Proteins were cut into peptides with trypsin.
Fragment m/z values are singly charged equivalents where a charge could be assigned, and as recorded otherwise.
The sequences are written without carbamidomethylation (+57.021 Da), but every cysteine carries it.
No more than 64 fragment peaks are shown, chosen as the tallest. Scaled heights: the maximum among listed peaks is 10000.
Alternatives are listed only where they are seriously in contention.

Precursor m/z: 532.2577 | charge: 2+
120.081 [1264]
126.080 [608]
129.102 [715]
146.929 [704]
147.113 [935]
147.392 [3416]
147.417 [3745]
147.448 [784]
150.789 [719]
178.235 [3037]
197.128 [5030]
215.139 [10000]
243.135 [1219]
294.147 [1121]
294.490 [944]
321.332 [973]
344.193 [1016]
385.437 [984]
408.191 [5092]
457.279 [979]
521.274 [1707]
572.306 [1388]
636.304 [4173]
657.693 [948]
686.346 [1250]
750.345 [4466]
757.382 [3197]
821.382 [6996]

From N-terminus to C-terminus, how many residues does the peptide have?
Its length is 9 residues.

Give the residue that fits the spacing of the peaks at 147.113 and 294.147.
The spacing of 147.034 matches methionine (M) with oxidation, whose residue mass is 147.035.

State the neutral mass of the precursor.
Using (m/z − 1.00728) × 2, the mass is 1062.501 Da.

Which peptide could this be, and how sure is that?
ELANDINM(+15.99)K (0.99)

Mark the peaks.
147.113 y1 | 294.147 y2 | 408.191 y3 | 521.274 y4 | 636.304 y5 | 750.345 y6 | 821.382 y7 | 243.135 b2 | 129.102 y1-H2O | 344.193 y3-CH4SO | 457.279 y4-CH4SO | 572.306 y5-CH4SO | 686.346 y6-CH4SO | 757.382 y7-CH4SO | 215.139 a2

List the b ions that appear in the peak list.
b2.

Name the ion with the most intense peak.
Peak at m/z 215.139, assigned a2: the first 2 residues (EL), charge 1+, minus CO.

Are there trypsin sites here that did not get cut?
It has none.

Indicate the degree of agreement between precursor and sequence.
Compared with the calculated m/z (532.2581), the error amounts to -0.7 ppm.